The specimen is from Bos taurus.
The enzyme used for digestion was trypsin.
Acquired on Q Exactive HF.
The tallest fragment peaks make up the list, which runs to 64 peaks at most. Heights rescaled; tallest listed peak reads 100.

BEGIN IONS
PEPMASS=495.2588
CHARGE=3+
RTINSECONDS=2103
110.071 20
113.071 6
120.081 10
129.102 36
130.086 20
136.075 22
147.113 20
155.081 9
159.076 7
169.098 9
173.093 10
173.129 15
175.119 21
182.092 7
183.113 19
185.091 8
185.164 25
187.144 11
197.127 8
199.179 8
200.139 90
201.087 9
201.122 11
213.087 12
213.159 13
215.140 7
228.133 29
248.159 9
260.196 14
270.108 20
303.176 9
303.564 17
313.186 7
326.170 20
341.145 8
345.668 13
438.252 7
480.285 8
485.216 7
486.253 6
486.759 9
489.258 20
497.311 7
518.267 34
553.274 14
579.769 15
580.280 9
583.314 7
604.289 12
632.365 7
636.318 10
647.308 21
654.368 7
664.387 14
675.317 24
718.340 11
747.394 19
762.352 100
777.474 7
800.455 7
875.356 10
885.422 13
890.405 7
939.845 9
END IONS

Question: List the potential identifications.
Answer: QALIAPGDAESQQR, 0.90

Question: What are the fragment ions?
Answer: 175.119 (y1+) | 182.092 (b2-H2O+) | 303.176 (y2+) | 313.186 (b3+) | 480.285 (b5-NH3+) | 485.216 (y9-H2O++) | 489.258 (p-H2O+++) | 497.311 (b5+) | 518.267 (y4+) | 647.308 (y5+) | 718.340 (y6+) | 890.405 (y8+)